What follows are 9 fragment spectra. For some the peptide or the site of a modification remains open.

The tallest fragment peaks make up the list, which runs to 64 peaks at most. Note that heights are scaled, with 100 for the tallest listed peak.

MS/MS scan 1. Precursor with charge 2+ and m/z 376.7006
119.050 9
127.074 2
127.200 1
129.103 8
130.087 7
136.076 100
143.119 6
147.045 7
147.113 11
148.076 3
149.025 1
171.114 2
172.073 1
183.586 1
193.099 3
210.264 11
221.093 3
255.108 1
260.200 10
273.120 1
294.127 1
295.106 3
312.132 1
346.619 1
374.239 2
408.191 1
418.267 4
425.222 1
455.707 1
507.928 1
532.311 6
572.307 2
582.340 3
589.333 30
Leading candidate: YGNGTLK
Confidence: 80%
Alternative assignments: YGNGTIK - 5%; other - 15%
The I/L forms fit the peaks equally well.
Peak assignments (top candidate): 129.103 is y1-H2O, 130.087 is y1-NH3, 136.076 is imm. Y, 147.113 is y1, 172.073 is internal-GN, 193.099 is a2, 221.093 is b2, 255.108 is internal-NGT-H2O, 260.200 is y2, 273.120 is internal-NGT, 418.267 is y4, 532.311 is y5, 572.307 is y6-NH3, 589.333 is y6

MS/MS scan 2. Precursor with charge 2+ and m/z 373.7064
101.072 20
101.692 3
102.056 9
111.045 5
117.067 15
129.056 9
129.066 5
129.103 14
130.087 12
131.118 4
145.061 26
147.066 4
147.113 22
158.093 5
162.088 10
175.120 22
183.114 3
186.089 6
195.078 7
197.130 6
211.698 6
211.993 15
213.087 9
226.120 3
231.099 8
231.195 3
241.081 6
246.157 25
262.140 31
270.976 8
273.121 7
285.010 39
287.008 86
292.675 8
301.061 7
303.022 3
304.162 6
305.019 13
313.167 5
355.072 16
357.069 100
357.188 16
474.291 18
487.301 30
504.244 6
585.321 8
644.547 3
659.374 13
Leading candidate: SGQVLDK
Confidence: 80%
Alternative assignments: other - 20%
Peak assignments: 101.072 is imm. Q, 117.067 is a2, 129.103 is y1-H2O, 130.087 is y1-NH3, 145.061 is b2, 147.113 is y1, 262.140 is y2, 273.121 is b3, 292.675 is y5-H2O++, 474.291 is y4, 585.321 is y5-NH3, 659.374 is y6

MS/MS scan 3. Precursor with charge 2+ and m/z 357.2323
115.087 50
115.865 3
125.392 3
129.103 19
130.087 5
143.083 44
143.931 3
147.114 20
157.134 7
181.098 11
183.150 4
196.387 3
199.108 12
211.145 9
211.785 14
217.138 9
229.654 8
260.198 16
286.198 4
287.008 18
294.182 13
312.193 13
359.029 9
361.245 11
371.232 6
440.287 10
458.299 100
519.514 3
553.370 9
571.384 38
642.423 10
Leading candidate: AALPTIK
Confidence: 98%
Theoretical neutral mass: 712.4483 Da
Intensity explained: 84%
Source protein: Phosphoglycerate kinase (pgk, P40924)
Residues the ladder does not order: none
Peak assignments: 115.087 is a2, 129.103 is y1-H2O, 130.087 is y1-NH3, 143.083 is b2, 147.114 is y1, 181.098 is internal-PT-H2O, 183.150 is internal-LP-CO, 199.108 is internal-PT, 211.145 is internal-LP, 229.654 is y4++, 260.198 is y2, 286.198 is y5++, 294.182 is internal-LPT-H2O, 312.193 is internal-LPT, 361.245 is y3, 440.287 is y4-H2O, 458.299 is y4, 553.370 is y5-H2O, 571.384 is y5, 642.423 is y6

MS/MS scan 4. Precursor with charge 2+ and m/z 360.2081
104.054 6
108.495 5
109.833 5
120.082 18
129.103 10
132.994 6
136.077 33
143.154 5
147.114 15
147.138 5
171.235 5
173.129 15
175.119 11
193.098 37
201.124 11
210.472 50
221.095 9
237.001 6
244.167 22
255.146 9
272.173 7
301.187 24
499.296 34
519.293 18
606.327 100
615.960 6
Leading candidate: ISAFGPK
Confidence: 85%
Alternative assignments: other - 15%
Theoretical neutral mass: 718.4014 Da
Intensity explained: 49%
Source protein: Petrobactin-binding protein YclQ (yclQ, P94421)
Residues the ladder does not order: A3-F4
Peak assignments: 120.082 is imm. F, 129.103 is y1-H2O, 147.114 is y1, 173.129 is a2, 201.124 is b2, 244.167 is y2, 301.187 is y3, 519.293 is y5, 606.327 is y6

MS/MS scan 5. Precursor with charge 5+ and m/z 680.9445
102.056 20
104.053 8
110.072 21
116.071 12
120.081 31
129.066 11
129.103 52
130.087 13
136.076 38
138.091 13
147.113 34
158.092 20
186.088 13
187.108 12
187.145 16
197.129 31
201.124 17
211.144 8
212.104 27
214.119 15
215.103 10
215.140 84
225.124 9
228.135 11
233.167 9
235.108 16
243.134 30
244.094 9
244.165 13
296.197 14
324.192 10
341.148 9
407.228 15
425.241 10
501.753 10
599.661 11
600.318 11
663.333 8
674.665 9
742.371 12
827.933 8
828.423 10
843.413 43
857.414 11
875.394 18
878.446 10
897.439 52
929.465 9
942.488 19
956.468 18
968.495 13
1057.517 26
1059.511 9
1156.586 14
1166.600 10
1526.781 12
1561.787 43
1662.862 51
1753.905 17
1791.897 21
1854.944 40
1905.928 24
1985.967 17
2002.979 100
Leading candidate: unidentified

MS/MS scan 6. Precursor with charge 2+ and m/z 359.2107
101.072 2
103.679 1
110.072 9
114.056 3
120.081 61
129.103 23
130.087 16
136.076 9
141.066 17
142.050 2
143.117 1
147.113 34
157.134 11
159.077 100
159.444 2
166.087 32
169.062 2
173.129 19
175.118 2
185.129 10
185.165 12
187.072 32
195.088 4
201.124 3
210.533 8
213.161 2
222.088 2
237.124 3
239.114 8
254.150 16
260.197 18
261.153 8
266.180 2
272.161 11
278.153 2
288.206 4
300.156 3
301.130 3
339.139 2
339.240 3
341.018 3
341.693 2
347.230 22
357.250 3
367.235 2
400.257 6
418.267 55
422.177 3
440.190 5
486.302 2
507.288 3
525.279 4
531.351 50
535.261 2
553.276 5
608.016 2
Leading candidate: DALASIK
Confidence: 80%
Alternative assignments: other - 20%
Peak assignments: 129.103 is y1-H2O, 130.087 is y1-NH3, 147.113 is y1, 157.134 is internal-AL-CO, 159.077 is a2, 169.062 is b2-H2O, 185.129 is internal-AL, 187.072 is b2, 201.124 is y4-NH3++, 260.197 is y2, 266.180 is y5++, 272.161 is a3, 300.156 is b3, 347.230 is y3, 400.257 is y4-H2O, 418.267 is y4, 531.351 is y5

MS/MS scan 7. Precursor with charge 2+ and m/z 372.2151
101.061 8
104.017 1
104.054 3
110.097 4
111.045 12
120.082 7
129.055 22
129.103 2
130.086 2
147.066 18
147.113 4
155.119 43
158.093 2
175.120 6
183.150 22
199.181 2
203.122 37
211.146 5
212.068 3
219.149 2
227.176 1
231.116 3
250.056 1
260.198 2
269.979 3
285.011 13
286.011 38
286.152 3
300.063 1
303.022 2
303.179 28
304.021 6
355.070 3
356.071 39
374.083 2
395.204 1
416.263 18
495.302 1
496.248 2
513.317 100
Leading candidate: VMPIAGR
Confidence: 55%
Alternative assignments: other - 45%
Peak assignments: 104.054 is imm. M, 158.093 is y1-NH3, 175.120 is y1, 183.150 is internal-PI-CO, 203.122 is a2, 211.146 is internal-PI, 231.116 is b2, 286.152 is y3-NH3, 303.179 is y3, 416.263 is y4, 513.317 is y5

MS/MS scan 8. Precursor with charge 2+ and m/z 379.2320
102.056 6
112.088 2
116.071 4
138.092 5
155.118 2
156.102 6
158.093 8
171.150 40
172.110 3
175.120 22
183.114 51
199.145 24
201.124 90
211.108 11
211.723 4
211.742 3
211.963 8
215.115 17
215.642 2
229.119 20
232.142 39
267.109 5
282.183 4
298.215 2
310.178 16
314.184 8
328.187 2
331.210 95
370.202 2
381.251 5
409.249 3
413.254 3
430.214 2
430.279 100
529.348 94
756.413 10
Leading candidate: EVVVVGR
Confidence: 95%
Theoretical neutral mass: 756.4494 Da
Intensity explained: 84%
Source protein: Bifunctional protein FolD (folD, P54382)
Residues the ladder does not order: E1-V2
Peak assignments: 102.056 is a1, 112.088 is imm. R-NH3, 158.093 is y1-NH3, 171.150 is internal-VV-CO, 175.120 is y1, 199.145 is internal-VV, 201.124 is a2, 211.108 is b2-H2O, 215.115 is y2-NH3, 215.642 is y4++, 229.119 is b2, 232.142 is y2, 298.215 is internal-VVV, 310.178 is b3-H2O, 314.184 is y3-NH3, 328.187 is b3, 331.210 is y3, 409.249 is b4-H2O, 413.254 is y4-NH3, 430.279 is y4, 529.348 is y5

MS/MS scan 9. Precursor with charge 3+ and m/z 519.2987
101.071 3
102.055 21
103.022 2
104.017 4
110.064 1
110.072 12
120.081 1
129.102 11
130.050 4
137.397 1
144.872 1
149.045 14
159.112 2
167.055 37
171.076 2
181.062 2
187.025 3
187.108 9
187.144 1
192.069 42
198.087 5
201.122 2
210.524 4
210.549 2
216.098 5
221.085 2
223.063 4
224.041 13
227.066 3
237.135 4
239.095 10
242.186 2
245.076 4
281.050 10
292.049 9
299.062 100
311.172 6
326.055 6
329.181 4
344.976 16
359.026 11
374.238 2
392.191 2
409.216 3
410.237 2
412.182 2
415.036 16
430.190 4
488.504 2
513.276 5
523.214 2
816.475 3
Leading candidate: IRNEVQTDLIGGIK
Confidence: 60%
Alternative assignments: other - 40%
Peak assignments: 101.071 is imm. Q, 102.055 is imm. E, 129.102 is y1-H2O, 159.112 is y3++, 242.186 is y2-H2O, 374.238 is y4, 513.276 is b4, 816.475 is y8

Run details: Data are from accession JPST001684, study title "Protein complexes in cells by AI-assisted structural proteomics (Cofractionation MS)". The biological source of the sample is Bacillus subtilis subsp. subtilis str. 168. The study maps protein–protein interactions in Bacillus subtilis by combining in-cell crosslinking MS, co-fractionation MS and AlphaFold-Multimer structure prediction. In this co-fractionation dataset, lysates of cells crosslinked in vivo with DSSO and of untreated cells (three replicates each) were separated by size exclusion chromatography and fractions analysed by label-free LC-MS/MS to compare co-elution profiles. Protease for the digest: trypsin. Acquisition was done on Q Exactive.